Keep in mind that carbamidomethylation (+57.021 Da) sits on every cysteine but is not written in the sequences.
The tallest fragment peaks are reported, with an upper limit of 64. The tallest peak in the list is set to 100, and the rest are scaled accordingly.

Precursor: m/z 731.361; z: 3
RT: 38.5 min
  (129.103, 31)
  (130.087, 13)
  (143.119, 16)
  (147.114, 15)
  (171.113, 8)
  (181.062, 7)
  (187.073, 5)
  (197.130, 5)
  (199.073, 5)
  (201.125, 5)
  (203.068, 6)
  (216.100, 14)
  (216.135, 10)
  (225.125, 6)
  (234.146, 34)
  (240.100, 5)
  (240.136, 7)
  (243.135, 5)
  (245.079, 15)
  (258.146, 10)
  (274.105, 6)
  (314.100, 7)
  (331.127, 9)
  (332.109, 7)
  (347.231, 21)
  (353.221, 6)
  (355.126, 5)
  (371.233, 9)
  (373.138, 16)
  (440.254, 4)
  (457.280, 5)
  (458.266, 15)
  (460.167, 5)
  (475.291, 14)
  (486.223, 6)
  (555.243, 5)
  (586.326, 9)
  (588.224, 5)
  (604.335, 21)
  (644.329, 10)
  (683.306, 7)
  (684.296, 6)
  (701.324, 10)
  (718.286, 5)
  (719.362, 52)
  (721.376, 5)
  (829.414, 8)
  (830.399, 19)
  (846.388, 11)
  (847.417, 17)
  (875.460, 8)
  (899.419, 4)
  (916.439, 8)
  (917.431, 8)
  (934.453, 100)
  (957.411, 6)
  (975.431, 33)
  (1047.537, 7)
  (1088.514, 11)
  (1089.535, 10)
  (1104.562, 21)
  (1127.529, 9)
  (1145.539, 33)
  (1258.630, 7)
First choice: KELSGESDELGISQDEQLSK
Confidence: 99%
Elemental formula: C90H150N24O39
Theoretical neutral mass: 2191.0492 Da
Explained intensity: 88%
Bonds covered: 16 of 19
Source protein: SH3 domain-containing kinase-binding protein 1 (SH3KBP1, Q96B97)
Position in protein: 153-172
Neutral mass: 2191.061 Da
What each peak is: 129.10 (y1-H2O) | 130.09 (y1-NH3) | 143.12 (int LG-CO) | 147.11 (y1) | 171.11 (int LG) | 187.07 (int GE) | 201.13 (int LS) | 203.07 (int SD) | 216.10 (int SQ) | 216.14 (y2-H2O) | 225.13 (int EL-H2O) | 234.15 (y2) | 240.14 (b2-H2O) | 243.14 (int EL) | 245.08 (int DE) | 258.15 (b2) | 274.11 (int SGE) | 314.10 (int ESD-H2O) | 331.13 (int SQD) | 332.11 (int ESD) | 347.23 (y3) | 353.22 (b3-H2O) | 355.13 (int QDE-H2O) | 371.23 (b3) | 373.14 (int QDE) | 440.25 (b4-H2O) | 457.28 (y4-H2O) | 458.27 (b4) | 460.17 (int SQDE) | 475.29 (y4) | 486.22 (int DEQL) | 586.33 (y5-H2O) | 604.34 (y5) | 644.33 (b6) | 719.36 (y6) | 829.41 (y7-H2O) | 830.40 (y7-NH3) | 846.39 (b8) | 847.42 (y7) | 916.44 (y8-H2O) | 917.43 (y8-NH3) | 934.45 (y8) | 975.43 (b9) | 1047.54 (y9) | 1088.51 (b10) | 1104.56 (y10) | 1127.53 (b11-H2O) | 1145.54 (b11) | 1258.63 (b12)

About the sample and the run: Sampled organism(s): Homo sapiens. Peptides were fragmented with HCD.